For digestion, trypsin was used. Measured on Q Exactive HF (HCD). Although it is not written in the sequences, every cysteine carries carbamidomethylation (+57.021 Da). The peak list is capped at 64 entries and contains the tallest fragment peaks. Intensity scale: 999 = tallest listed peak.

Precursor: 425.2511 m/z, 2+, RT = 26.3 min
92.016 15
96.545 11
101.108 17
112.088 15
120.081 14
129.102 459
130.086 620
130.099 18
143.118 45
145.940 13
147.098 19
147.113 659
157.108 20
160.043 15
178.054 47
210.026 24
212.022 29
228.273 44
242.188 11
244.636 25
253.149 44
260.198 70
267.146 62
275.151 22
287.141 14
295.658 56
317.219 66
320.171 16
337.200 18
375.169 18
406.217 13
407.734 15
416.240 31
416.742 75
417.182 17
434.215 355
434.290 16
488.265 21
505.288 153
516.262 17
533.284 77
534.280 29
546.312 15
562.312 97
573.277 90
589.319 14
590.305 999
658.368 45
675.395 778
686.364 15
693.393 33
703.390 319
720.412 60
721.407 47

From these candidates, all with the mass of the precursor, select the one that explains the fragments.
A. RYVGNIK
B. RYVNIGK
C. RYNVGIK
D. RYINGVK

(C)
b and y ions that find a matching peak: 7 for A, 7 for B, 11 for C and 4 for D.

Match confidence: confident
Fragment ions:
| m/z | ion |
|---|---|
| 590.305 | b5 |
| 675.395 | a6 |
| 147.113 | y1 |
| 130.086 | y1-NH3 |
| 129.102 | y1-H2O |
| 434.215 | b3 |
| 703.390 | b6 |
| 505.288 | a4 |
| 562.312 | a5 |
| 573.277 | b5-NH3 |
| 533.284 | b4 |
| 416.742 | precursor-NH3(2+) |
| 260.198 | y2 |
| 317.219 | y3 |
| 267.146 | b4(2+) |
| 295.658 | b5(2+) |
| 693.393 | y6 |
| 101.108 | Imm-K |
| 516.262 | b4-NH3 |
| 320.171 | b2 |
| 112.088 | Imm-R-NH3 |
| 686.364 | b6-NH3 |
| 287.141 | b5-NH3(2+) |
| 406.217 | a3 |
| 242.188 | y2-H2O |